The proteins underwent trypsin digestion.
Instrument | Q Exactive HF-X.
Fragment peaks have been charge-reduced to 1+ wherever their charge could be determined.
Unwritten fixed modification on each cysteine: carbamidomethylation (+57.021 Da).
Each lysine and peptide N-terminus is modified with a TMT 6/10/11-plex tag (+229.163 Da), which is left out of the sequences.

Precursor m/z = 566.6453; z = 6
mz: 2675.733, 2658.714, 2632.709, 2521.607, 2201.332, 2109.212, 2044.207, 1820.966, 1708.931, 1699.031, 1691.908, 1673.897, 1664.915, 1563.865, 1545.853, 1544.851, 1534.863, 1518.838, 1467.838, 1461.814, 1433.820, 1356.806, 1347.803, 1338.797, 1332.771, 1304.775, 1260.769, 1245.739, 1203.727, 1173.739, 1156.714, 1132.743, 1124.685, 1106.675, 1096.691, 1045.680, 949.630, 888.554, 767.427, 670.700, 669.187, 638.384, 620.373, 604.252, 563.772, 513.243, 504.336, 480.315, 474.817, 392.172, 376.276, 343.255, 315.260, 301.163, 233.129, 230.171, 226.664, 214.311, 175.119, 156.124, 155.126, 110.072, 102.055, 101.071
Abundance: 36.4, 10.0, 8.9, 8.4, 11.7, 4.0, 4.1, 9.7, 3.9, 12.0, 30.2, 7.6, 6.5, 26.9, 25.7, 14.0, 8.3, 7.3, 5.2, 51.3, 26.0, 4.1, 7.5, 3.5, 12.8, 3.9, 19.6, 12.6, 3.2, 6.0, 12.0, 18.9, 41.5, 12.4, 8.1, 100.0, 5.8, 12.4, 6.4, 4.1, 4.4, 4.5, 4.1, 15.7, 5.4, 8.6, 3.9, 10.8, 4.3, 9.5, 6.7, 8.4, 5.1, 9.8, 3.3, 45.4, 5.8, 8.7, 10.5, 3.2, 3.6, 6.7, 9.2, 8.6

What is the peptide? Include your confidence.
- KRPFEESETEQNNSSQPSKQK | 99%

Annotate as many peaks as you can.
imm. Q (101.071) | imm. E (102.055) | cleaved tag (230.171) | y1 (376.276) | y4(2+) (474.817) | y2 (504.336) | y5 (1045.680) | y6-NH3 (1156.714) | y6 (1173.739) | b6 (1245.739) | y7 (1260.769) | a7 (1304.775) | b7 (1332.771) | y8 (1347.803) | a8 (1433.820) | b8 (1461.814) | b9-H2O (1544.851) | b9-H2O 13C (1545.853) | b10-H2O (1673.897) | b10 (1691.908)